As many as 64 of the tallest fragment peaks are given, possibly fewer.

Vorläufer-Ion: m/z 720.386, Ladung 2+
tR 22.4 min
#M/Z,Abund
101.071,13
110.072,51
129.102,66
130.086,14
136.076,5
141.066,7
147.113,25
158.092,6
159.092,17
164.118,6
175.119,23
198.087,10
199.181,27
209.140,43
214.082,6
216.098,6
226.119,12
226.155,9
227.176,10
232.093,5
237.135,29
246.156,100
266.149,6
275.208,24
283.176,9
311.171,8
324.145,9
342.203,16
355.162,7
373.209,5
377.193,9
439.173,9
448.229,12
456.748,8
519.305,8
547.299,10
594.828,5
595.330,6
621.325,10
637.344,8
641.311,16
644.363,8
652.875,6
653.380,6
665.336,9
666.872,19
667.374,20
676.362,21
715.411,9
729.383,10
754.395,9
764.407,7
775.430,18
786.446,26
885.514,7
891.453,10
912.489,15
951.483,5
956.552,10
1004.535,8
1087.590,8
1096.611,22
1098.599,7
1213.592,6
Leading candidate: ILDWHVANTDKK
Match confidence: 99%
PTMs: none | Matched intensity: 38% | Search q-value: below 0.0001 | Precursor neutral mass: 1438.757 Da | Order not fixed by the main ion series: A7-D10
Assignments:
110.072: imm(H)
129.102: y1-H2O
130.086: y1-NH3
147.113: y1
159.092: imm(W)
199.181: a2
227.176: b2
275.208: y2
342.203: b3
373.209: y3-NH3
439.173: int DWH
456.748: y8^2
637.344: a5
665.336: b5
676.362: y6
764.407: b6
775.430: y7
912.489: y8
1213.592: y10

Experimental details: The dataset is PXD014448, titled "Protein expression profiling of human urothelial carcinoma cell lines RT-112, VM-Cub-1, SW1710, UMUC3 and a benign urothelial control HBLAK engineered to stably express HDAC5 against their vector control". Sample origin: Homo sapiens. Sample conditions: strain: RT-112; material: cultured cells; genotype: empty vector control; health: urothelial carcinoma; medium: DMEM GlutaMAX with 10% fetal calf serum. Proteins were cut into peptides with trypsin. MS2 spectra: HCD, acquired on Q Exactive.